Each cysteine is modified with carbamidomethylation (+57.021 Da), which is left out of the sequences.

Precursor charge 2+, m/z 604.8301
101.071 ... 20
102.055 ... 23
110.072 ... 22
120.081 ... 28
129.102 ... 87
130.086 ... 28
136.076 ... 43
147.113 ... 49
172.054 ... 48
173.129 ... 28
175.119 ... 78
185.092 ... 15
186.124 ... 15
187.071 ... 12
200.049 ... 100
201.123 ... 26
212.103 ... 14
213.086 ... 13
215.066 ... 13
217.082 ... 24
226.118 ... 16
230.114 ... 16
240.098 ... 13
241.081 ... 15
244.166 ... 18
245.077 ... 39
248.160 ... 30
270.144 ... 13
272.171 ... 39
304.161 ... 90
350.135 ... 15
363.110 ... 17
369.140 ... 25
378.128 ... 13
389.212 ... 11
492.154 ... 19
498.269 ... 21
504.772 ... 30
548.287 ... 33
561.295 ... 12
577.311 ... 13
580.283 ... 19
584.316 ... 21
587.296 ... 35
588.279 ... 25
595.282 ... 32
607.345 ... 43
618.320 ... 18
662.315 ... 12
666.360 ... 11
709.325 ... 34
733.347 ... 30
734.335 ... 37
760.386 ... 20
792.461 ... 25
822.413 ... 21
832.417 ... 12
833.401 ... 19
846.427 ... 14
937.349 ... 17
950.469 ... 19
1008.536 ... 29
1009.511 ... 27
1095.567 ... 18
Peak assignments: y1-H2O (129.10), y1 (147.11), Imm-Y (136.08), y5 (607.35), y10++ (548.29), y9++ (504.77), y2 (248.16), y9 (1008.54), y1-NH3 (130.09), a2 (173.13), b2 (201.12), y7 (792.46), Imm-E (102.06), y10 (1095.57), b3-H2O (270.14)
Interpretation: LSSEGKPYVTK
Est. probability: 99%
Calculated mass: 1207.6449 Da; Error: +0.7 ppm; Intensity explained: 29%; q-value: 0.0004; Species: Homo sapiens; Measured neutral mass: 1207.646 Da; Peptide ends: one end was not made by the enzyme

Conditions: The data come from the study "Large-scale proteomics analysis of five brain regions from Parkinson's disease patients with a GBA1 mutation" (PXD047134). The sample is from Homo sapiens. enzyme=trypsin. Which instrument and fragmentation? Q Exactive HF and HCD.